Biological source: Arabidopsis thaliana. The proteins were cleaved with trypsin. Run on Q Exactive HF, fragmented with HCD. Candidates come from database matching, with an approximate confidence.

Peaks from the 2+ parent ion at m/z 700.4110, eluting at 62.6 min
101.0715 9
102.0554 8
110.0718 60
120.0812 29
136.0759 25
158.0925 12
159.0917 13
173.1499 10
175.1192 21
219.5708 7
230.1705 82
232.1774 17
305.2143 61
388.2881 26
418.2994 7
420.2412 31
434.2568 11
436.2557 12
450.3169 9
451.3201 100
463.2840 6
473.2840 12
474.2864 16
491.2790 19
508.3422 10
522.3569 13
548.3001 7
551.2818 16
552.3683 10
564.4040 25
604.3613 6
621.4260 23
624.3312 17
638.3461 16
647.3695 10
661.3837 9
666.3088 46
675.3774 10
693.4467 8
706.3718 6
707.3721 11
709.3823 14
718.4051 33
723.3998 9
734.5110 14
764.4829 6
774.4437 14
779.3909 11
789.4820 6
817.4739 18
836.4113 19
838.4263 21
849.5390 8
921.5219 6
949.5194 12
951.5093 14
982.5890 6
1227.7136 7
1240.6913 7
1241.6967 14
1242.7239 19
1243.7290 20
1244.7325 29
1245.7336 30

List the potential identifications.
[TMTpro]-MDDLGLK[TMTpro]
Match confidence: secure

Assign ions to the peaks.
451.3201 -> y1; 564.4040 -> y2; 621.4260 -> y3; 734.5110 -> y4; 849.5390 -> y5; 436.2557 -> b1; 551.2818 -> b2; 666.3088 -> b3; 779.3909 -> b4; 836.4113 -> b5; 305.2143 -> whole tag

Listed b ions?
b1, b2, b3, b4 and b5.

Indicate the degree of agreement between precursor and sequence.
Error in ppm: +2.6 (calculated m/z 700.4092).